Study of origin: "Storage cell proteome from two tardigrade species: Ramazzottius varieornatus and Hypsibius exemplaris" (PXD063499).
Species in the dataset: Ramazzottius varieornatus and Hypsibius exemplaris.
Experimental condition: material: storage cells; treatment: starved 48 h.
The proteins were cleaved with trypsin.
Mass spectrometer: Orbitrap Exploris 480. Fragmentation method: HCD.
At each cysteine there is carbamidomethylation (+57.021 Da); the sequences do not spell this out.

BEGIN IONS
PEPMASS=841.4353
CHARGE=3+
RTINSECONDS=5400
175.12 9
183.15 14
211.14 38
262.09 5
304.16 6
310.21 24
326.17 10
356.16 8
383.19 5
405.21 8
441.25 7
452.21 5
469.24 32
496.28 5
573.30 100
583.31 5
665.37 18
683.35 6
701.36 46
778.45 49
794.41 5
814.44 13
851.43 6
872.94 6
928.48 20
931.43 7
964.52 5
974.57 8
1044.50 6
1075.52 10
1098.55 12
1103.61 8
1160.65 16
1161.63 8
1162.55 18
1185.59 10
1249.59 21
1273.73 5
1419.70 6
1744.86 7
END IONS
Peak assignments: y1 175.12, a2 183.15, b2 211.14, int(M[+15.9949]N) 262.09, y2 304.16, b3 310.21, int(PVE) 326.17, int(PGSN) 356.16, int(PVEG) 383.19, y3 405.21, int(PGSNI) 469.24, int(PVEGL) 496.28, y5 573.30, int(PVEGLS) 583.31, b7 665.37, y6-H2O 683.35, y6 701.36, b8 778.45, y7 814.44, y16²⁺ 872.94, y8 928.48, b10 974.57, y9 1075.52, y21-NH3²⁺ 1098.55, b11 1103.61, b12 1160.65, y10 1162.55, y11-CH4SO 1185.59, y11 1249.59, b13 1273.73, y13 1419.70, y16 1744.86
First choice: PLVPGSNIPVEGLSSM[+15.9949]NIQPATER, probability 99%
Modifications: oxidation on M16
Formula: C108H180N30O37S
Monoisotopic mass: 2521.2846 Da
Error: -0.2 ppm
Explained intensity: 92%
Backbone bonds with an ion: 17 of 23
Source protein: glutamate dehydrogenase [NAD(P)(+)] (RvY_13295-1, A0A1D1VP89)
Organism: Ramazzottius varieornatus
Observed mass: 2521.284 Da
Order not fixed by the main ion series: P1-L2, P4-N7, P9-V10, P20-A21